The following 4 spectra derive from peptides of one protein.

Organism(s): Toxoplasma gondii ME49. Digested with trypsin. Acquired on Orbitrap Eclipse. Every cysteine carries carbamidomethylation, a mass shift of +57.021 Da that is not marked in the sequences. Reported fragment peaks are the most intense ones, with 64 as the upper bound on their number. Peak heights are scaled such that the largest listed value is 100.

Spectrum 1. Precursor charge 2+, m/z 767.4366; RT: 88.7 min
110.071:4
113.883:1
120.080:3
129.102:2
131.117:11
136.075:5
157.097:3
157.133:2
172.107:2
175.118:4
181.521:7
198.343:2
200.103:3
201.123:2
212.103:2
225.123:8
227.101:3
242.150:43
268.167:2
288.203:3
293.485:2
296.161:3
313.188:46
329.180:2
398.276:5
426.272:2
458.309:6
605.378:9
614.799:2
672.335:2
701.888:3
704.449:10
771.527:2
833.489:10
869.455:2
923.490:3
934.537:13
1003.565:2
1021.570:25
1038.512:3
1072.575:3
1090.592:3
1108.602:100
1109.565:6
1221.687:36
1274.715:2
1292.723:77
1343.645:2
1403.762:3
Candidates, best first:
1) LQAISSTEVFGIIR	near certain, 99%
Peak assignments: 120.080 = Imm-F; 172.107 = QA-28 internal; 175.118 = y1; 200.103 = QA internal; 201.123 = IS internal; 225.123 = b2-17; 242.150 = b2; 288.203 = y2; 296.161 = b3-17; 313.188 = b3; 398.276 = a4; 426.272 = b4; 458.309 = y4; 605.378 = y5; 701.888 = y13-18^2; 704.449 = y6; 833.489 = y7; 934.537 = y8; 1003.565 = y9-18; 1021.570 = y9; 1090.592 = y10-18; 1108.602 = y10; 1221.687 = y11; 1274.715 = y12-18; 1292.723 = y12; 1403.762 = y13-17

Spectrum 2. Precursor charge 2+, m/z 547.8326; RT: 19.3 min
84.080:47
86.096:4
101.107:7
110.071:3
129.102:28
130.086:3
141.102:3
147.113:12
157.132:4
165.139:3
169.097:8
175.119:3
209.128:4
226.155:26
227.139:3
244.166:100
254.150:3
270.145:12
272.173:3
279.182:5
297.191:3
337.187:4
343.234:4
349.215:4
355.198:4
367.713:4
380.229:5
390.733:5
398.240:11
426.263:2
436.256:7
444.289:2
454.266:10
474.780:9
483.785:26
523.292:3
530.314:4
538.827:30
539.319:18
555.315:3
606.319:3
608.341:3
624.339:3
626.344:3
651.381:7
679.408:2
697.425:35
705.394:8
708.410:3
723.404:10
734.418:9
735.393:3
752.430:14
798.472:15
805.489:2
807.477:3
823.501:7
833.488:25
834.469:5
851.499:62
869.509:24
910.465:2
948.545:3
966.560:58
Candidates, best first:
1) KPATPGVTVPK	near certain, 99%
Peak assignments: 84.080 = Imm-K-17; 101.107 = a1; 129.102 = y1-18; 130.086 = y1-17; 141.102 = PA-28 internal; 147.113 = y1; 169.097 = PA internal; 209.128 = b2-17; 226.155 = b2; 227.139 = y2-17; 244.166 = y2; 254.150 = PGV internal; 270.145 = PAT internal; 279.182 = b3-18; 297.191 = b3; 343.234 = y3; 349.215 = y7^2; 355.198 = TPGV internal; 367.713 = b8-18^2; 380.229 = b4-18; 390.733 = y8-18^2; 398.240 = b4; 454.266 = PGVTV internal; 474.780 = b10^2; 483.785 = y10^2; 538.827 = precursor-18^2; 539.319 = precursor-17^2; 651.381 = b7; 679.408 = y7-18; 697.425 = y7; 734.418 = b8-18; 752.430 = b8; 798.472 = y8; 823.501 = a9; 833.488 = b9-18; 834.469 = b9-17; 851.499 = b9; 869.509 = y9; 948.545 = b10; 966.560 = y10

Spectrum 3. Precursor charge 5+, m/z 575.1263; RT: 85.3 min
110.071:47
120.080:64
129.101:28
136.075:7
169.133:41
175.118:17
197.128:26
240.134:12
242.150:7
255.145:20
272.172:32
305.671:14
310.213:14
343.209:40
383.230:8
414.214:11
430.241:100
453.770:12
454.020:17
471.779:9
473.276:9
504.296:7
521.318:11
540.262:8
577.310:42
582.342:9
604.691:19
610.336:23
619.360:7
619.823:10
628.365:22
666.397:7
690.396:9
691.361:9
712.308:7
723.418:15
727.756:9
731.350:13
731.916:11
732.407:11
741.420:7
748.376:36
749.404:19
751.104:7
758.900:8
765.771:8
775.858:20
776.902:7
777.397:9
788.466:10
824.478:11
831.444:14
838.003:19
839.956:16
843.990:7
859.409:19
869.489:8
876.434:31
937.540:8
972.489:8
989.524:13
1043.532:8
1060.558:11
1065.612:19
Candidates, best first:
1) PVLYHLTLQKPTAIVHALQGNFSAPR	near certain, 99%
Peak assignments: 110.071 = Imm-H; 120.080 = Imm-F; 136.075 = Imm-Y; 169.133 = a2; 175.118 = y1; 197.128 = b2; 242.150 = LQ internal; 255.145 = y2-17; 272.172 = y2; 305.671 = b5^2; 310.213 = b3; 343.209 = y3; 383.230 = PTAI internal; 414.214 = LYH internal; 430.241 = y4; 473.276 = b4; 577.310 = y5; 582.342 = a5; 604.691 = b16^3; 610.336 = b5; 619.360 = PTAIVH internal; 628.365 = b17^3; 691.361 = y6; 723.418 = b6; 727.756 = b20^3; 731.350 = y7-17; 748.376 = y7; 765.771 = b21^3; 788.466 = b14^2; 831.444 = y16-17^2; 838.003 = b15^2; 839.956 = y16^2; 859.409 = y8-17; 876.434 = y8; 972.489 = y9-17; 989.524 = y9; 1043.532 = y10-17; 1060.558 = y10; 1065.612 = b9

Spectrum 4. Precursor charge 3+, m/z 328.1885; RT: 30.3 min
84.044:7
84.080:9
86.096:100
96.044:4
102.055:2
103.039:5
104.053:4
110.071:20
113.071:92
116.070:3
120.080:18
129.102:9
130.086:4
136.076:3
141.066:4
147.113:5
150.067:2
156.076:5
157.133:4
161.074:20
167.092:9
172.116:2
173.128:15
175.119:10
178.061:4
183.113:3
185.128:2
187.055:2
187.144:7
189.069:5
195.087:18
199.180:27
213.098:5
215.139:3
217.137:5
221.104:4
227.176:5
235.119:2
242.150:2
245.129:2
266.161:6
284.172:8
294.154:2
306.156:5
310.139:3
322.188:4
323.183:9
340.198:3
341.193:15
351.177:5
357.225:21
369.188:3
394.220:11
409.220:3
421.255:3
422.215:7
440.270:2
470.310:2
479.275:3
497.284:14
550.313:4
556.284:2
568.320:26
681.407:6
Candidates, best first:
1) GMLLAGVGHK	near certain, 99%
Peak assignments: 84.080 = Imm-K-17; 86.096 = Imm-L/I; 104.053 = Imm-M; 110.071 = Imm-H; 129.102 = y1-18; 130.086 = y1-17; 147.113 = y1; 161.074 = a2; 189.069 = b2; 242.150 = LAG internal; 266.161 = y2-18; 284.172 = y2; 294.154 = VGH internal; 322.188 = precursor-18^3; 323.183 = y3-18; 341.193 = y3; 351.177 = GVGH internal; 497.284 = y5; 568.320 = y6; 681.407 = y7

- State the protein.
  Splicing factor 3b, subunit 3, putative (TGME49_230960, A0A125YIG4).

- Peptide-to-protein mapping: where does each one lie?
  PVLYHLTLQKPTAIVHALQGNFSAPR (2-27), LQAISSTEVFGIIR (50-63), KPATPGVTVPK (195-205), GMLLAGVGHK (974-983).

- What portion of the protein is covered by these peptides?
  The coverage comes to 61 of 1233 residues, or 5%.